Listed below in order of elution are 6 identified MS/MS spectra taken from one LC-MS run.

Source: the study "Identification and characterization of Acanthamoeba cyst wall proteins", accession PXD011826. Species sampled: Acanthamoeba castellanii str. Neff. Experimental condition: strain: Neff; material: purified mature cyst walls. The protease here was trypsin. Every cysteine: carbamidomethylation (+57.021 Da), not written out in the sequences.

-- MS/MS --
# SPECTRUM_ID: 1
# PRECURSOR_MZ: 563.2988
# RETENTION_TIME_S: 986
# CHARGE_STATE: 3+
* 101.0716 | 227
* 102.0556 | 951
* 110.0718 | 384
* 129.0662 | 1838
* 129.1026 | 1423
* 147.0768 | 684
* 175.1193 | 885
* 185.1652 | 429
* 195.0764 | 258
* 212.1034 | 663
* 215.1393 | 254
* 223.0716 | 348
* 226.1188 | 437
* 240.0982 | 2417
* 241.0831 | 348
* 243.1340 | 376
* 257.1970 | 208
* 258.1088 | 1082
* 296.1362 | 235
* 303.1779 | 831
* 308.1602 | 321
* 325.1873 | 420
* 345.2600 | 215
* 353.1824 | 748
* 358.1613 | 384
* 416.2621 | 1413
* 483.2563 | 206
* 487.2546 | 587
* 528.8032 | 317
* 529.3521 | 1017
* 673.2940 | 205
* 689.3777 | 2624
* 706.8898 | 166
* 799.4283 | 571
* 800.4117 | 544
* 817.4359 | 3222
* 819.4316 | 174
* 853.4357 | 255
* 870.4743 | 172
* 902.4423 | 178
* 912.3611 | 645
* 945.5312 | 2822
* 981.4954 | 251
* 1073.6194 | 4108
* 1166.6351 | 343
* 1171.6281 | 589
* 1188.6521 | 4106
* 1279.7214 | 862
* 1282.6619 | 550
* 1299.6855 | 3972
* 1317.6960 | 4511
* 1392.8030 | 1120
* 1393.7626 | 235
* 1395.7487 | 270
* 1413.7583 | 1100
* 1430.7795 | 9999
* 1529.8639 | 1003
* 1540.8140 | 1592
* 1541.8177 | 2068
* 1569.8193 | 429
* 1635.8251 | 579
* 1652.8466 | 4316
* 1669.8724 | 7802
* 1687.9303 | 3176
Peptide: EQLEDKKQCLIQR
Confidence: 99%
From protein: Choice-of-anchor A domain-containing protein (ACA1_164810, L8GRM4) | Precursor neutral mass: 1686.875 Da
Assigned peaks: y1 175.1193 | y2 303.1779 | y3 416.2621 | y5 689.3777 | y6 817.4359 | y7 945.5312 | y8 1073.6194 | y9 1188.6521 | y10 1317.6960 | y11 1430.7795 | b2 258.1088 | y6-NH3 800.4117 | y8-NH3 2+ 528.8032 | y9-NH3 1171.6281 | y10-H2O 1299.6855 | y11-NH3 1413.7583 | y11-H2O 2+ 706.8898 | y12-NH3 1541.8177 | b2-H2O 240.0982 | b2-NH3 241.0831 | b3-H2O 353.1824 | b7-H2O 853.4357 | b8-H2O 981.4954 | a1 102.0556 | int. LE-CO 215.1393 | int. LE 243.1340 | int. KK 257.1970 | int. LED 358.1613 | immonium Q 101.0716

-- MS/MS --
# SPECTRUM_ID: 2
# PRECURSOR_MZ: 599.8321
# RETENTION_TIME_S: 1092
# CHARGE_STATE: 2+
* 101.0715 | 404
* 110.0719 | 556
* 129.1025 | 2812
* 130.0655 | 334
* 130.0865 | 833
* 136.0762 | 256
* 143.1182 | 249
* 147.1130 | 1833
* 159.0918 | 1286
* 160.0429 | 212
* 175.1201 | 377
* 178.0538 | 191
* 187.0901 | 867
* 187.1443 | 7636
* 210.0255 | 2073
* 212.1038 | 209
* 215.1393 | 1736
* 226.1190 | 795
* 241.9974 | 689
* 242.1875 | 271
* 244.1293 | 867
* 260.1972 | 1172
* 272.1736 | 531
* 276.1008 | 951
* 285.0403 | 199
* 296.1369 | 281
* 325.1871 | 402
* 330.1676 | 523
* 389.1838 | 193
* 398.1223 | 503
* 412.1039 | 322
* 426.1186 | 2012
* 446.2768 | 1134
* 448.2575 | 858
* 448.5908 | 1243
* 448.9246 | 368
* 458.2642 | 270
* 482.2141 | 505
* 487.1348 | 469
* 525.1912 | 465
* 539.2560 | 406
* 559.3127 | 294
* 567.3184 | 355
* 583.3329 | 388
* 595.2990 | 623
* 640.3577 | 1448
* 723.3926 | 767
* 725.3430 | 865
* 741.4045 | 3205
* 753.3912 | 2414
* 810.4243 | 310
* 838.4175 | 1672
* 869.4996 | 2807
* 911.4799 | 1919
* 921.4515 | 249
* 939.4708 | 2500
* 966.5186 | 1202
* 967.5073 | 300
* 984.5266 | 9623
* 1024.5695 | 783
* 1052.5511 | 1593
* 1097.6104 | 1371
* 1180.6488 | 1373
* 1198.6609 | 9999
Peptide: TLDKTGHWLK
Confidence: 99%
From protein: DUF2267 domain-containing protein (ACA1_289850, L8HJ38) | Precursor neutral mass: 1197.650 Da
Assigned peaks: y1 147.1130 | y2 260.1972 | y3 446.2768 | y4 583.3329 | y5 640.3577 | y6 741.4045 | y7 869.4996 | y8 984.5266 | y9 1097.6104 | b2 215.1393 | b3 330.1676 | b4 458.2642 | b5 559.3127 | b7 753.3912 | b8 939.4708 | b9 1052.5511 | y1-H2O 129.1025 | y1-NH3 130.0865 | y2-H2O 242.1875 | y6-H2O 723.3926 | y8-H2O 966.5186 | y8-NH3 967.5073 | b8-H2O 921.4515 | a2 187.1443 | a8 911.4799 | prec 1198.6609 | int. DK 244.1293 | int. TGH 296.1369 | int. TGHW 482.2141 | immonium H 110.0719 | immonium W 159.0918

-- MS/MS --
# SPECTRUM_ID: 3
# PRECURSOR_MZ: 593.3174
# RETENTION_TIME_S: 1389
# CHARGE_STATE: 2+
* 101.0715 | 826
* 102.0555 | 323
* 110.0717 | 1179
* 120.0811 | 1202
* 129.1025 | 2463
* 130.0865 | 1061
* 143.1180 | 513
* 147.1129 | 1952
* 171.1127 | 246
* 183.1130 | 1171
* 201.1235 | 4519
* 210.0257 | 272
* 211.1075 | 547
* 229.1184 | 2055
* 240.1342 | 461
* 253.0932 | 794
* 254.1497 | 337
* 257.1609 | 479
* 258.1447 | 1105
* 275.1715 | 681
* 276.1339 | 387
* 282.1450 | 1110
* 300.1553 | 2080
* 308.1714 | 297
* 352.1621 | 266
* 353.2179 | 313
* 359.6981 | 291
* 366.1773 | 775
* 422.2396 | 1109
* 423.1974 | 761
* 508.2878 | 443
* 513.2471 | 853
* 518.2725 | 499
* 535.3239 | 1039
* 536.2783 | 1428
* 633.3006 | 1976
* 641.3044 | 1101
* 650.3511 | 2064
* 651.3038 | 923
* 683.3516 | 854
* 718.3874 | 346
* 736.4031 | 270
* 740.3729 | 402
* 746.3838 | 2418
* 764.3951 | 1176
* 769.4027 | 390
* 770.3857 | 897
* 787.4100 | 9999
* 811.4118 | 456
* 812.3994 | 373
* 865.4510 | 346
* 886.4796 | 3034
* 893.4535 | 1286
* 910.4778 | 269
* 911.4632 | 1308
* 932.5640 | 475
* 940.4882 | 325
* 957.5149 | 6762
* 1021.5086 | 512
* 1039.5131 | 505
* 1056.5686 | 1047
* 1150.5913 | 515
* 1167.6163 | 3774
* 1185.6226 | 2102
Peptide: EVAVHDIFQK
Confidence: 99%
From protein: DUF2267 domain-containing protein (ACA1_289850, L8HJ38) | Precursor neutral mass: 1184.620 Da
Assigned peaks: y1 147.1129 | y2 275.1715 | y3 422.2396 | y4 535.3239 | y5 650.3511 | y6 787.4100 | y7 886.4796 | y8 957.5149 | b2 229.1184 | b3 300.1553 | b5 536.2783 | b6 651.3038 | b7 764.3951 | b8 911.4632 | b9 1039.5131 | y1-H2O 129.1025 | y1-NH3 130.0865 | y2-H2O 257.1609 | y2-NH3 258.1447 | y6-H2O 769.4027 | y6-NH3 770.3857 | y8-NH3 940.4882 | b2-H2O 211.1075 | b3-H2O 282.1450 | b5-H2O 518.2725 | b6-H2O 633.3006 | b7-H2O 746.3838 | b8-H2O 893.4535 | b9-H2O 1021.5086 | a1 102.0555 | a2 201.1235 | a5 508.2878 | a7 736.4031 | prec 1185.6226 | int. VA-CO 143.1180 | int. VA 171.1127 | int. HD 253.0932 | int. FQ 276.1339 | int. AVH 308.1714 | int. VHD 352.1621 | int. HDI 366.1773 | int. AVHD 423.1974 | int. HDIF 513.2471 | immonium Q 101.0715 | immonium H 110.0717 | immonium F 120.0811

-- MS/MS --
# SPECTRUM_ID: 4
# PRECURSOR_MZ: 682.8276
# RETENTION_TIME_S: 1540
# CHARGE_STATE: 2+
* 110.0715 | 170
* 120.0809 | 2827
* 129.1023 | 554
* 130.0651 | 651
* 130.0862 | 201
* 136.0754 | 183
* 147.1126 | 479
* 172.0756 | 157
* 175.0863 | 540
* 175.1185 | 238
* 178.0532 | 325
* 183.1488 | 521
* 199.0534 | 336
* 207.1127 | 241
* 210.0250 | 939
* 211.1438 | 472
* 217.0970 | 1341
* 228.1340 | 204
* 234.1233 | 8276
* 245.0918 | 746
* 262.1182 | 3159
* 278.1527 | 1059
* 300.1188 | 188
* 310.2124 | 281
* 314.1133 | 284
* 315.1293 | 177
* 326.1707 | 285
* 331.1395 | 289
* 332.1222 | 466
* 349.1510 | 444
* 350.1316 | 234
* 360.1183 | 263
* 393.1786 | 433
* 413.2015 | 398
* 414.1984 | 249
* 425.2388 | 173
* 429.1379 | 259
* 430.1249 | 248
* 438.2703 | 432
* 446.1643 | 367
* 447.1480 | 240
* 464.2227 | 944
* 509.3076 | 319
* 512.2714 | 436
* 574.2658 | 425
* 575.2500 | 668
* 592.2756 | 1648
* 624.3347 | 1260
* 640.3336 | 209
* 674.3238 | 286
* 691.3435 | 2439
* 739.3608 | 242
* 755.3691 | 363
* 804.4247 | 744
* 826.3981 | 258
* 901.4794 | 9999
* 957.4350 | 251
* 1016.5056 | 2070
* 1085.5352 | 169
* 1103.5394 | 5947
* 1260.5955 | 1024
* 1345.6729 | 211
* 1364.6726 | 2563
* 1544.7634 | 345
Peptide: NFSDPIVQADMK
Confidence: 99%
From protein: High molecular weight heat shock protein (ACA1_387860, L8GG56) | Precursor neutral mass: 1363.641 Da
Assigned peaks: y1 147.1126 | y2 278.1527 | y3 393.1786 | y5 592.2756 | y6 691.3435 | y7 804.4247 | y8 901.4794 | y9 1016.5056 | y10 1103.5394 | b2 262.1182 | b3 349.1510 | y1-H2O 129.1023 | y1-NH3 130.0862 | y5-H2O 574.2658 | y5-NH3 575.2500 | y10-H2O 1085.5352 | b2-NH3 245.0918 | b3-H2O 331.1395 | b3-NH3 332.1222 | b4-H2O 446.1643 | b4-NH3 447.1480 | b7-H2O 755.3691 | a2 234.1233 | int. PI-CO 183.1488 | int. PI 211.1438 | int. VQ 228.1340 | int. SDP 300.1188 | int. PIV 310.2124 | int. QAD 315.1293 | int. DPI 326.1707 | int. FSD 350.1316 | int. SDPI 413.2015 | int. VQAD 414.1984 | int. DPIV 425.2388 | int. PIVQ 438.2703 | int. PIVQA 509.3076 | int. PIVQAD 624.3347 | immonium F 120.0809

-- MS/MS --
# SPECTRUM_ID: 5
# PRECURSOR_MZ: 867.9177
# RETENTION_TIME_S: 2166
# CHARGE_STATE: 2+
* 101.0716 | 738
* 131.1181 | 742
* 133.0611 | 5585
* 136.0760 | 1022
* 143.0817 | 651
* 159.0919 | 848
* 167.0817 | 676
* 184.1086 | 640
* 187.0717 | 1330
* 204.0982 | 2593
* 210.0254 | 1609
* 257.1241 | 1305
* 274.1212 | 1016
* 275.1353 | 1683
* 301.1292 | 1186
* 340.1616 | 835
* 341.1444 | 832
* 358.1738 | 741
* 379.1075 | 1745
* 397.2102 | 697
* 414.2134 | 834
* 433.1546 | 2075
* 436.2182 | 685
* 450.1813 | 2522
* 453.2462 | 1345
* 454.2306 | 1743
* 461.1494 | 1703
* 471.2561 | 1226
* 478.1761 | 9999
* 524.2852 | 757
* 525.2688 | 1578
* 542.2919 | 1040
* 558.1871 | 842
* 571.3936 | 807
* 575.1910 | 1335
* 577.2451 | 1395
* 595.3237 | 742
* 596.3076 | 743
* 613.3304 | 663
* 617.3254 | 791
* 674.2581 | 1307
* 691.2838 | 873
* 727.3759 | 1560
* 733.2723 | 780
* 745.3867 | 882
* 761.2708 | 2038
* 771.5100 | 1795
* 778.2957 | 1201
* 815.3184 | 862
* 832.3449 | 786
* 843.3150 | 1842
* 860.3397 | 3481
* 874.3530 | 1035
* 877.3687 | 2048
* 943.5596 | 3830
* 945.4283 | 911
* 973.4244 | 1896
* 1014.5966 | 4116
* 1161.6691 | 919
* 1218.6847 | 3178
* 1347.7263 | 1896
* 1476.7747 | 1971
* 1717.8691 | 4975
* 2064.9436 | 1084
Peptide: [Gln->pyro-Glu]-QM[Oxidation]EEGFAGDSIGLLLR
Confidence: 90%
From protein: Translation elongation factor Tu, putative (ACA1_051850, L8GPT9) | Precursor neutral mass: 1733.821 Da
Assigned peaks: y5 571.3936 | y7 771.5100 | y9 943.5596 | y10 1014.5966 | y11 1161.6691 | y12 1218.6847 | y13 1347.7263 | y14 1476.7747 | immonium Q 101.0716

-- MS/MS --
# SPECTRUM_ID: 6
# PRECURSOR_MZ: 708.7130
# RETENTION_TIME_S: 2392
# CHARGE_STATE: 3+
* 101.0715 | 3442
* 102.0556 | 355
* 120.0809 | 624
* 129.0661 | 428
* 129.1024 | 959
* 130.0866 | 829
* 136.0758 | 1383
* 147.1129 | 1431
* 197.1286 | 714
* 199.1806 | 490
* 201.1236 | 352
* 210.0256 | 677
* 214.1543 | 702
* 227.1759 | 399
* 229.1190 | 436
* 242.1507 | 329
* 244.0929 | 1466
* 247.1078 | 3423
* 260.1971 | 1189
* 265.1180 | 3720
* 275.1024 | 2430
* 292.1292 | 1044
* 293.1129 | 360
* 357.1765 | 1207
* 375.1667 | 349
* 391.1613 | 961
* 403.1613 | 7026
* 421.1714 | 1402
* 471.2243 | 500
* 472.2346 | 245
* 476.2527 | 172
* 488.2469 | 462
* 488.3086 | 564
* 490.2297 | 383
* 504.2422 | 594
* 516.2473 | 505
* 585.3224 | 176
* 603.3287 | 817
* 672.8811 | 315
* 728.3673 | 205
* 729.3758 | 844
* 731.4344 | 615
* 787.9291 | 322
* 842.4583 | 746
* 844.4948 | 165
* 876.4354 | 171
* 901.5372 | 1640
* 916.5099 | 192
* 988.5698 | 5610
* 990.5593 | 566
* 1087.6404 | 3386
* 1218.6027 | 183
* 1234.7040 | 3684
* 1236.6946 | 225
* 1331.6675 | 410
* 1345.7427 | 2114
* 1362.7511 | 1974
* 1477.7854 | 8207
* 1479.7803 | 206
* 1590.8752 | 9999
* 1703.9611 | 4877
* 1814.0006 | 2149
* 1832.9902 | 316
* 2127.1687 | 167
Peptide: EYQIIDQFVSGLKDEVLK
Confidence: 99%
From protein: Small ribosomal subunit protein uS5 (ACA1_048210, L8GFS4) | Precursor neutral mass: 2123.117 Da
Assigned peaks: y1 147.1129 | y2 260.1971 | y4 488.3086 | y5 603.3287 | y6 731.4344 | y8 901.5372 | y9 988.5698 | y10 1087.6404 | y11 1234.7040 | y12 1362.7511 | y13 1477.7854 | y14 1590.8752 | y15 1703.9611 | y16 2+ 916.5099 | b2 293.1129 | b3 421.1714 | y1-H2O 129.1024 | y1-NH3 130.0866 | y5-H2O 585.3224 | y12-NH3 1345.7427 | y12-H2O 2+ 672.8811 | y16-H2O 1814.0006 | b2-H2O 275.1024 | b3-H2O 403.1613 | b4-H2O 516.2473 | a1 102.0556 | a2 265.1180 | int. II-CO 199.1806 | int. ID-CO 201.1236 | int. QI-CO 214.1543 | int. II 227.1759 | int. ID 229.1190 | int. QI 242.1507 | int. DQ 244.0929 | int. YQ 292.1292 | int. IDQ 357.1765 | int. DQF 391.1613 | int. DQFV 490.2297 | int. IDQF 504.2422 | immonium Q 101.0715 | immonium F 120.0809 | immonium Y 136.0758